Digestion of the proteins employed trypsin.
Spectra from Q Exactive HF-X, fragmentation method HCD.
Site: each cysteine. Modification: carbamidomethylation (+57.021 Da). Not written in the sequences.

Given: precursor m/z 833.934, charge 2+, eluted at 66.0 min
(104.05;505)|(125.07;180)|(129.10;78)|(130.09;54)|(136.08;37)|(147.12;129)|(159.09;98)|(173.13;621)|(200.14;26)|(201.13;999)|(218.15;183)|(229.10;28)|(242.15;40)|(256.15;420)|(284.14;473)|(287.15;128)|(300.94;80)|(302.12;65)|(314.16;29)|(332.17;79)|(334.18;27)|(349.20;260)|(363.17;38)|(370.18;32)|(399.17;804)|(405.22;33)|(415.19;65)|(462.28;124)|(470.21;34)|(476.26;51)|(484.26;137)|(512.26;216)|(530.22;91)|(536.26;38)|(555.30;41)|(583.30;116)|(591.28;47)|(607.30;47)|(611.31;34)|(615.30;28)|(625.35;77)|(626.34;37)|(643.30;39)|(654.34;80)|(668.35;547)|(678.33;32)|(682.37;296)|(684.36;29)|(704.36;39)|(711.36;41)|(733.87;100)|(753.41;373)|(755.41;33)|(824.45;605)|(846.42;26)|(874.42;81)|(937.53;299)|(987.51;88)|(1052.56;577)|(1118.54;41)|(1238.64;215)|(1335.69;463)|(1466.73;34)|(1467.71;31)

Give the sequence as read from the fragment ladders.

Precursor at m/z 833.934 and 2+, hence neutral mass 1665.853 Da.

y ions: C-terminus first, starting mass water plus a proton (19.018):
y1 147.12: +128.10 = K
y2 218.15: +71.03 = A
y3 349.20: +131.05 = M
y4 462.28: +113.08 = L/I
y5 625.35: +163.07 = Y
y6 682.37: +57.02 = G
y7 753.41: +71.04 = A
y8 824.45: +71.04 = A
y9 937.53: +113.08 = L/I
y10 1052.56: +115.03 = D
y11 1238.64: +186.08 = W
y12 1335.69: +97.05 = P
y13 1466.73: +131.04 = M
Intact peptide (MH+) less the final y ion: 200.13 = a mass that would fit L/I + S, or T + V

b ladder as read from the N-terminus, with a proton (1.007) as the base:
b2 201.13: +200.12 = a mass that would fit L/I + S, or T + V
b3 332.17: +131.04 = M
b5 615.30: +283.13 = a mass that would fit P + W

Combined: <200.12>MPWDLAAGYLMAK. These steps give only the mass of each gap. Leu and Ile weigh the same, so both are written L.

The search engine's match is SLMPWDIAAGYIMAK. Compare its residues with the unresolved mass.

SL weighs 200.116, for the gap of 200.12.
Total: 1665.826 Da calculated, 1665.853 Da from the precursor.

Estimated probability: 99%
Ions assigned:
  147.12 y1
  218.15 y2
  349.20 y3
  462.28 y4
  625.35 y5
  682.37 y6
  753.41 y7
  824.45 y8
  937.53 y9
  1052.56 y10
  1238.64 y11
  1335.69 y12
  668.35 y12²⁺
  1466.73 y13
  733.87 y13²⁺
  201.13 b2
  332.17 b3
  615.30 b5
  129.10 y1-H2O
  130.09 y1-NH3
  200.14 y2-H2O
  611.31 y11-NH3²⁺
  314.16 b3-H2O
  173.13 a2
  229.10 internal MP
  256.15 internal PW-CO
  284.14 internal PW
  302.12 internal WD
  334.18 internal GYI
  363.17 internal AAGY
  399.17 internal PWD
  405.22 internal AGYI
  512.26 internal PWDI
  530.22 internal MPWD
  583.30 internal PWDIA
  654.34 internal PWDIAA
  104.05 Imm-M
  136.08 Imm-Y
  159.09 Imm-W